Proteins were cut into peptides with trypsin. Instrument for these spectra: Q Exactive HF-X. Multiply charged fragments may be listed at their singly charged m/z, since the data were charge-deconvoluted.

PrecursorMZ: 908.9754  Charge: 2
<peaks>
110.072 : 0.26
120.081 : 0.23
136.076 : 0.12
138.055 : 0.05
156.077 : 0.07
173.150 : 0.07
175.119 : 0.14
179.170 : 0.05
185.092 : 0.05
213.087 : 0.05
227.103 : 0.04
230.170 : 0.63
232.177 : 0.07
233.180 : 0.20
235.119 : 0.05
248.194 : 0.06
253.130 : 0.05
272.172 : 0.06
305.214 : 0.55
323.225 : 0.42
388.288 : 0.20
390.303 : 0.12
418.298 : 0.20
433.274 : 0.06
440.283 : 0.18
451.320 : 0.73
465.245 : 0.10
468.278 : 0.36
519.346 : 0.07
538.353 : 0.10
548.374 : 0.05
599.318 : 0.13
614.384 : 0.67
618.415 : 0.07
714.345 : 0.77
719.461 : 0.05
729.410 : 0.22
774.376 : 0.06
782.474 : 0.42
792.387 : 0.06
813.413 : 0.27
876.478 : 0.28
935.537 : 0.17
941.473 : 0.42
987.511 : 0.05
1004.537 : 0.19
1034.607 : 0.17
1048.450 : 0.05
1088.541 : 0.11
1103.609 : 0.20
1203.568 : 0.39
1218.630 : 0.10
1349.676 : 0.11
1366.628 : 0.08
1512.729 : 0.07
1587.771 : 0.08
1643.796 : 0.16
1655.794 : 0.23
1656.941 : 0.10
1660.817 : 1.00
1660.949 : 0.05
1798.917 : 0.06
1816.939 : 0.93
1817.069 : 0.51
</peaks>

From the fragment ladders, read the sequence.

The precursor m/z of 908.9754 at charge 2+ translates to a neutral mass of 1815.936 Da.

y series (read from the C-terminus; start 19.018, water plus a proton):
y1 451.320: +432.302 = K(+304.21)
y2 614.384: +163.064 = Y
y3 729.410: +115.026 = D
y4 876.478: +147.068 = F
y5 1004.537: +128.059 = Q
y6 1103.609: +99.072 = V
y7 1218.630: +115.021 = D
y8 1349.676: +131.046 = M
Intact peptide (MH+) less the final y ion: 467.27 = Y with the terminal +304.21

We read the b series from the N-terminus, starting from a proton (1.007):
b1 468.278: +467.271 = Y with the terminal +304.21
b2 599.318: +131.040 = M
b3 714.345: +115.027 = D
b4 813.413: +99.068 = V
b5 941.473: +128.060 = Q
b6 1088.541: +147.068 = F
b7 1203.568: +115.027 = D
b8 1366.628: +163.060 = Y
Between the last b ion and the whole peptide (MH+ - H2O): 432.30 = K(+304.21)

matched_peptide = (tmtpro)-YMDVQFDYK(tmtpro); calculated_mass = 1815.936 Da.

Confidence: 99%
Peak identities: 120.081 imm(F), 136.076 imm(Y), 305.214 intact tag, 440.283 a1, 451.320 y1, 468.278 b1, 599.318 b2, 614.384 y2, 714.345 b3, 729.410 y3, 813.413 b4, 876.478 y4, 941.473 b5, 987.511 y5-NH3, 1004.537 y5, 1088.541 b6, 1103.609 y6, 1203.568 b7, 1218.630 y7, 1349.676 y8, 1366.628 b8, 1816.939 p